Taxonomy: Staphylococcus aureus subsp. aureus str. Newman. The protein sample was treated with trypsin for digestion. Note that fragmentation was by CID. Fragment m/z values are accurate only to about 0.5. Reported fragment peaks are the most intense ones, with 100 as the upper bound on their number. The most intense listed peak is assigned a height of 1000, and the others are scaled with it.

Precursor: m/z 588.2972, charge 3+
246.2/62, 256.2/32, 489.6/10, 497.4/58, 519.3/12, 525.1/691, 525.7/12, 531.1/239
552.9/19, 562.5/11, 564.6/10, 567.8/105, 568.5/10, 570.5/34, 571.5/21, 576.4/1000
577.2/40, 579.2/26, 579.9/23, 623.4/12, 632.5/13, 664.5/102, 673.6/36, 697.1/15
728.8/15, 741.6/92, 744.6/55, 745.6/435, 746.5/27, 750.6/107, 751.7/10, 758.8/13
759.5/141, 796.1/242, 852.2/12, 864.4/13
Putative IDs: {"ATTPYQQYQHIADVK": 0.90}
Modifications: none | Precursor mass error: +0.7 ppm | Backbone bonds with an ion: 3 of 14 | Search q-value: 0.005 | Protein: 4-hydroxy-tetrahydrodipicolinate reductase (dapB, A6QGU7) | Residues: 36-50 | Organism: Staphylococcus aureus
Fragment ions: {"745.6": "y_12++", "497.4": "y_12+++", "796.1": "y_13++", "531.1": "y_13+++", "759.5": "b_13++", "664.5": "y_6-H2O", "525.1": "y_13-H2O+++", "256.2": "b_3-H2O", "750.6": "b_13-H2O++"}